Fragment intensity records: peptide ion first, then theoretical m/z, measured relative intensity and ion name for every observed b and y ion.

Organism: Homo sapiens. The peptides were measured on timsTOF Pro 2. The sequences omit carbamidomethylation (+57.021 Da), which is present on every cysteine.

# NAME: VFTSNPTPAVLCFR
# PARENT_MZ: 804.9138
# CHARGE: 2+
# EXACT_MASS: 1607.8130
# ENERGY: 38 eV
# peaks
247.144	1.00 [b2]
549.267	0.37 [b5]
595.302	0.73 [y4]
646.320	0.36 [b6]
694.370	0.33 [y5]
747.367	0.97 [b7]
862.460	0.73 [y7]
1060.561	0.64 [y9]
1261.636	0.30 [y11]

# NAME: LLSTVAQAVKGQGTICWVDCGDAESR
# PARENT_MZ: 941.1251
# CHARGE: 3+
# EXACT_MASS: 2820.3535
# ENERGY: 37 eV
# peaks
314.207	0.27 [b3]
514.324	0.26 [b5]
577.258	0.33 [y5]
585.361	0.27 [b6]
597.746	0.50 [y10^2+]
634.279	0.46 [y6]
677.761	0.60 [y11^2+]
677.888	0.27 [b14^2+]
734.303	0.73 [y12^2+]
734.430	0.73 [b15^2+]
794.310	0.68 [y7]
883.525	0.36 [b9]
905.878	0.26 [y16^2+]
909.337	0.61 [y8]
957.019	1.00 [b18^2+]
969.925	0.32 [y17^2+]
1008.405	0.14 [y9]
1014.533	0.67 [b19^2+]
1019.459	0.48 [y18^2+]
1054.978	0.60 [y19^2+]
1119.007	0.13 [y20^2+]
1154.526	0.50 [y21^2+]
1194.484	0.27 [y10]
1196.700	0.12 [b12]
1204.060	0.27 [y22^2+]
1254.584	0.54 [y23^2+]
1298.100	0.24 [y24^2+]
1354.515	0.13 [y11]
1354.642	0.68 [y25^2+]
1354.769	0.69 [b14]
1467.599	0.12 [y12]
1467.853	0.33 [b15]

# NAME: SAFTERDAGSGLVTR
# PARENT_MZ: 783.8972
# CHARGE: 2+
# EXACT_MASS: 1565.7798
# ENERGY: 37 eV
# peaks
375.235	0.76 [y3]
689.394	0.36 [y7]
760.431	0.67 [y8]
807.363	0.33 [b7]
875.458	0.30 [y9]
878.400	1.00 [b8]
935.422	0.88 [b9]
1031.559	0.73 [y10]
1192.559	0.79 [b12]

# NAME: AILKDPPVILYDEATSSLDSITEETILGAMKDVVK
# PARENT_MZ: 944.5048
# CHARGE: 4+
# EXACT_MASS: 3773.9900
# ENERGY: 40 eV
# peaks
298.213	0.58 [b3]
474.300	0.38 [b9^2+]
530.842	0.85 [b10^2+]
612.374	0.61 [b11^2+]
638.387	0.48 [b6]
669.887	0.48 [b12^2+]
769.927	0.28 [b14^2+]
834.508	0.29 [b8]
847.471	0.11 [y8]
907.483	0.24 [b17^2+]
924.985	0.12 [y17^2+]
947.592	0.55 [b9]
981.527	0.11 [y18^2+]
1025.043	0.46 [y19^2+]
1060.677	0.11 [b10]
1068.559	1.00 [y20^2+]
1119.083	0.52 [y21^2+]
1121.596	0.34 [b21^2+]
1154.601	0.61 [y22^2+]
1219.123	0.58 [y23^2+]
1276.636	0.25 [y24^2+]
1358.168	0.63 [y25^2+]
1414.710	0.24 [y26^2+]
1533.819	0.11 [y14]

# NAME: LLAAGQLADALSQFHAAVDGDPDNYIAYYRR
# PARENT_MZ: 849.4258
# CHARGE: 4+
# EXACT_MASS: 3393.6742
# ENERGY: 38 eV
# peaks
227.175	0.91 [b2]
298.213	0.38 [b3]
329.177	0.38 [y4^2+]
331.220	0.42 [y2]
364.696	0.59 [y5^2+]
494.283	0.18 [y3]
554.330	0.35 [b6]
559.791	0.64 [y8^2+]
617.304	0.53 [y9^2+]
657.347	0.86 [y4]
665.831	0.85 [y10^2+]
667.414	0.67 [b7]
723.344	0.56 [y11^2+]
751.855	0.65 [y12^2+]
929.940	1.00 [y16^2+]
998.469	0.17 [y17^2+]
1004.531	0.82 [y7]
1037.599	0.32 [b11]
1072.003	0.17 [y18^2+]
1118.574	0.17 [y8]
1124.631	0.15 [b12]
1179.549	0.67 [y20^2+]
1196.082	0.67 [b24^2+]
1236.091	0.39 [y21^2+]
1271.609	0.39 [y22^2+]
1277.614	0.77 [b25^2+]
1329.123	0.70 [y23^2+]
1330.654	0.21 [y10]
1364.641	0.53 [y24^2+]
1421.183	0.92 [y25^2+]

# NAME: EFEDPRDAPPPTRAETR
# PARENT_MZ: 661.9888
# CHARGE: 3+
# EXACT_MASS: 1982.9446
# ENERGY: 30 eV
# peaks
276.167	0.40 [y2]
464.254	0.32 [y8^2+]
476.246	0.14 [y4]
512.780	0.80 [y9^2+]
521.188	0.41 [b4]
548.299	1.00 [y10^2+]
577.759	0.45 [b10^2+]
605.812	0.28 [y11^2+]
774.342	0.38 [b6]
854.900	0.42 [b15^2+]
889.369	0.45 [b7]
905.424	0.55 [b16^2+]

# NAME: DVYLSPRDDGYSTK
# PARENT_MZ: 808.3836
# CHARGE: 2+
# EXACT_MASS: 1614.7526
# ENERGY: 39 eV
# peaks
248.160	0.64 [y2]
335.193	0.18 [y3]
378.166	1.00 [b3]
491.250	0.23 [b4]
498.256	0.34 [y4]
555.277	0.39 [y5]
578.282	0.46 [b5]
785.331	0.79 [y7]
946.463	0.85 [b8]
1038.485	1.00 [y9]
1061.490	0.16 [b9]
1118.511	0.16 [b10]
1125.517	0.61 [y10]
1238.601	0.16 [y11]
1281.575	0.20 [b11]
1368.607	0.36 [b12]
1469.654	0.16 [b13]

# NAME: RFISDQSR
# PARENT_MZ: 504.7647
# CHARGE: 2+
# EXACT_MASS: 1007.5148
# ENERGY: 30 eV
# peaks
504.293	1.00 [b4]
592.269	0.79 [y5]
705.353	0.66 [y6]
834.410	0.96 [b7]
852.421	0.15 [y7]

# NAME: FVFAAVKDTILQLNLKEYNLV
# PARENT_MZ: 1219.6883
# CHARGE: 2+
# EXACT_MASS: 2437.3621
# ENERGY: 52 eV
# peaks
394.213	0.51 [b3]
536.287	0.52 [b5]
635.355	0.86 [b6]
763.450	0.68 [b7]
765.414	0.90 [y6]
878.477	0.62 [b8]
878.498	0.21 [y7]
992.541	0.16 [y8]
1105.625	0.16 [y9]
1205.693	0.16 [b11]
1233.684	1.00 [y10]
1346.768	0.38 [y11]
1675.927	0.36 [y14]

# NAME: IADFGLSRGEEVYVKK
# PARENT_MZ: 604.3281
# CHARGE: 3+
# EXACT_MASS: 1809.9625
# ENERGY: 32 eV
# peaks
275.208	1.00 [y2]
300.155	0.41 [b3]
374.276	0.38 [y3]
537.340	0.43 [y4]
597.828	0.23 [y10^2+]
636.408	0.91 [y5]
682.880	0.79 [y12^2+]
765.451	0.18 [y6]
813.928	0.77 [y14^2+]
849.446	0.38 [y15^2+]
951.515	0.38 [y8]